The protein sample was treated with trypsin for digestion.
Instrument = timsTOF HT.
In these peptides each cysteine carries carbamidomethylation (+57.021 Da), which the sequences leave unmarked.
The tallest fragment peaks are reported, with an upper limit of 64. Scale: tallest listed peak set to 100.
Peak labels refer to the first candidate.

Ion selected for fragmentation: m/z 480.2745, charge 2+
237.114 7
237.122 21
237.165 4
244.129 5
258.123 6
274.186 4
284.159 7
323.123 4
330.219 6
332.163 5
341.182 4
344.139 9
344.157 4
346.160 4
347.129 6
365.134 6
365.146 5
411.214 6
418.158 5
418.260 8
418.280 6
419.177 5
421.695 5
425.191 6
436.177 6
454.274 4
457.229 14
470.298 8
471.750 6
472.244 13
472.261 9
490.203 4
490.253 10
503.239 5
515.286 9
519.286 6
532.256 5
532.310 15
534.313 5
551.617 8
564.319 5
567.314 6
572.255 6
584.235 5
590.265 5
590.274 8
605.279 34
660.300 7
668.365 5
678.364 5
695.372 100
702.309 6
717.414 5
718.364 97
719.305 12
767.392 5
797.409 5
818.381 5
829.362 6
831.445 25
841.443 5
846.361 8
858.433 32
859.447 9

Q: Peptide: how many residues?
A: Peptide length = 8 residues.

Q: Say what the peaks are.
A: 490.25 [y4] | 605.28 [y5 +D] | 718.36 [y6 +I] | 831.45 [y7 +I] | 470.30 [b4] | 244.13 [y2-H2O] | 472.24 [y4-H2O] | 237.11 [y4-NH3²⁺] | 567.31 [b5-H2O] | 284.16 [b5-H2O²⁺] | 457.23 [int IIDD]

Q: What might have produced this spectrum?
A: KIIDDIDK
Certainty: almost certain, 98%

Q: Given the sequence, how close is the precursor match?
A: Referenced to the computed m/z of 480.2740, the error is +1.0 ppm.